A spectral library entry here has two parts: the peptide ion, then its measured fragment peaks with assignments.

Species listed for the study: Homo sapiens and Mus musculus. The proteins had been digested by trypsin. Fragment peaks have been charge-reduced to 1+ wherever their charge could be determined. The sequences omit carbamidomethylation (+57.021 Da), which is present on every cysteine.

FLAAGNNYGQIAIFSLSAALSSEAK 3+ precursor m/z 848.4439
101.060/11  109.065/4  111.080/6  113.059/14  115.075/12  120.080/43(immonium F)
121.101/4  123.041/6  123.080/29  125.096/5  129.102/6(y1-H2O)  136.075/14(immonium Y)
137.095/4  141.090/5  143.117/13  147.112/12(y1)  161.038/4  163.034/7
169.085/6  171.112/7  186.086/4(int GQ)  201.122/5(y2-NH3)  209.078/4  212.255/12
217.079/4(int SE)  218.149/5(y2)  233.163/15(a2)  261.158/14(b2)  283.115/5  330.176/5
332.193/12(b3)  434.220/13(y4)  444.262/9  445.245/13  471.217/4  521.251/20(y5)
634.335/15(y6)  667.341/12  705.376/34(y7)  721.832/4  771.362/11  773.357/5
776.417/21(y8)  777.407/13  863.444/73(y9)  865.442/5  886.494/4  910.966/4
915.439/12  915.966/5  976.514/21(y10)  1024.050/16  1024.537/25  1036.476/60(b10)
1063.561/27(y11)  1081.570/6  1086.505/5  1149.564/45(b11)  1203.563/6(b12-NH3)  1210.623/37(y12)
1220.599/100(b12)  1323.711/6(y13)  1334.667/5  1618.226/4
Posterior probability: 99%